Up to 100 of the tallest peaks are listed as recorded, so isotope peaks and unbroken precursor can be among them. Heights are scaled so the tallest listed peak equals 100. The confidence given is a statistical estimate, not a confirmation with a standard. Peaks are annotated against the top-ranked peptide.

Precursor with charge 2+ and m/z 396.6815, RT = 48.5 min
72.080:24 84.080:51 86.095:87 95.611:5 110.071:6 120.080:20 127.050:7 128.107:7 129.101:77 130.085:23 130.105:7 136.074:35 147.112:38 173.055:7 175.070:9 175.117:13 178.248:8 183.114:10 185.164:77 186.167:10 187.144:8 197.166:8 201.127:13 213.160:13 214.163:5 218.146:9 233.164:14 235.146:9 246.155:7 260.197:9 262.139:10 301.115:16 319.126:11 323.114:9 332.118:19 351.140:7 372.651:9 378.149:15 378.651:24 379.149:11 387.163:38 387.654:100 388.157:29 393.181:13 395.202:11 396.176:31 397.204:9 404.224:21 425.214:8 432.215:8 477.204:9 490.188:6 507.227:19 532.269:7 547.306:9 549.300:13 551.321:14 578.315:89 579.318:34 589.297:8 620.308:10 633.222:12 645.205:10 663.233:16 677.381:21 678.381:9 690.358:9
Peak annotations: 147.112 y1 +K, 262.139 y2 +D, 393.181 y3 +M, 507.227 y4 +N, 620.308 y5 +L, 173.055 b2 +GD, 129.101 y1-H2O, 130.085 y1-NH3, 490.188 y4-NH3, 84.080 K-NH3 immonium, 86.095 L/I immonium, 130.105 y1-H2O isotope
Ranked matches:
  GDLNMDK (confidence 98%)
Elemental formula: C31H53N9O13S | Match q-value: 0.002 | Stretches of unproven order: G1-D2

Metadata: Recorded for this sample: organism: Saccharomyces cerevisiae. Proteolysis: trypsin. Method used for fragmentation: HCD.